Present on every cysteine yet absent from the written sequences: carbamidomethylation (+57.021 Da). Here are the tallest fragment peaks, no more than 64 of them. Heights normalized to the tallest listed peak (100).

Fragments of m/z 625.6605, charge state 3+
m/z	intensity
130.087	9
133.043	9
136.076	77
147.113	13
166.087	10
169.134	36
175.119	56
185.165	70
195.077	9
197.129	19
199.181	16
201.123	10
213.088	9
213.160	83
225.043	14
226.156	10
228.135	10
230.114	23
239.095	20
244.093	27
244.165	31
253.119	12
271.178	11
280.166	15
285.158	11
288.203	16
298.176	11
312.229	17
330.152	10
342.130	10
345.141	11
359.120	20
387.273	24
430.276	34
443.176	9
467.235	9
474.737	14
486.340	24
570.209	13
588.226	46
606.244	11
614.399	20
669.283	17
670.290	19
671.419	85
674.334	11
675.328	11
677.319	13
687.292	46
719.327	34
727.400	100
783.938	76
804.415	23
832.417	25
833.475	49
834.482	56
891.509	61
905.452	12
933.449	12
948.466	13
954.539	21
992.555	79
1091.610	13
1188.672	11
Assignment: TQDQDVPVTGYGQVVLR
Estimated probability: 99%
PTMs: none | Chemical formula: C81H131N23O28 | Error: +3.3 ppm | Neutral mass: 1873.960 Da | Residues whose order the peaks leave open: T1-Q2, Q4-D5
Fragment assignments:
136.08 immonium Y
169.13 internal VP-CO
175.12 y1
185.17 internal VL-CO
197.13 internal VP
201.12 internal VT
213.09 b2-NH3
213.16 internal VL
228.14 internal QV
230.11 b2
244.09 internal QD
271.18 y2-NH3
280.17 internal PVT-H2O
285.16 internal GQV
288.20 y2
298.18 internal PVT
312.23 internal VVL
345.14 b3
359.12 internal DQD
387.27 y3
486.34 y4
570.21 b5-H2O
588.23 b5
614.40 y5
669.28 b6-H2O
671.42 y6
687.29 b6
834.48 y7
891.51 y8
992.56 y9
1091.61 y10
1188.67 y11

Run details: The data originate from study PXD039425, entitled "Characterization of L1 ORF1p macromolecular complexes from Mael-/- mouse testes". The sample was prepared from Mus musculus. The sample: strain: C57BL/6; material: testis extract; genotype: Mael knockout; time: 3 months of age; treatment: anti-ORF1p immunoprecipitation; rnase treatment: none. The peptides result from digestion with trypsin. Mass spectrometer: Q Exactive. Fragmentation method: HCD.